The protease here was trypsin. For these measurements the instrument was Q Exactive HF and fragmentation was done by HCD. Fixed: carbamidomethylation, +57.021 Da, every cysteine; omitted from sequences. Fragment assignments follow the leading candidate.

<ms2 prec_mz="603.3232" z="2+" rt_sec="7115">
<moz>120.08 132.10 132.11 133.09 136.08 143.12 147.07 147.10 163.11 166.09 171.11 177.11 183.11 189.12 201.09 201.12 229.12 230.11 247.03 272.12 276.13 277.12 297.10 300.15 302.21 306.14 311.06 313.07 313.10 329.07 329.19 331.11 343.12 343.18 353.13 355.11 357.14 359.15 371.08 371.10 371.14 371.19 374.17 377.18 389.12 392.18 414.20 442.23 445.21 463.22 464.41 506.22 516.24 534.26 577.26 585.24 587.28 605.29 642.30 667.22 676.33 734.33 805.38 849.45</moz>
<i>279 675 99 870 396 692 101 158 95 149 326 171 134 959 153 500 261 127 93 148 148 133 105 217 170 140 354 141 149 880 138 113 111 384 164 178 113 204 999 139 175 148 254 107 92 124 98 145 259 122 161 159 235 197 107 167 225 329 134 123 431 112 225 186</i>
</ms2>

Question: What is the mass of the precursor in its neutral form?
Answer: The expression (m/z − 1.00728) × 2 evaluates to 1204.632 Da.

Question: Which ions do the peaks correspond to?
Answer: 132.10 -> y1, 189.12 -> y2, 302.21 -> y3, 229.12 -> b2, 392.18 -> b3, 463.22 -> b4, 534.26 -> b5, 605.29 -> b6, 676.33 -> b7, 805.38 -> b8, 171.11 -> y2-H2O, 374.17 -> b3-H2O, 445.21 -> b4-H2O, 516.24 -> b5-H2O, 587.28 -> b6-H2O, 201.12 -> a2, 272.12 -> int(AAE), 300.15 -> int(AEV), 306.14 -> int(YAA), 371.19 -> int(AAEV), 377.18 -> int(YAAA), 136.08 -> Y immonium

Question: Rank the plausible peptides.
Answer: EVYAAAAEVLGL
Certainty: confident

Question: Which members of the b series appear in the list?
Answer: b2, b3, b4, b5, b6, b7 and b8.

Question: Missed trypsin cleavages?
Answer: Missed cleavages: none.

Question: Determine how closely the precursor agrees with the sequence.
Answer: By calculation the m/z is 603.3243, which means an error of -1.7 ppm.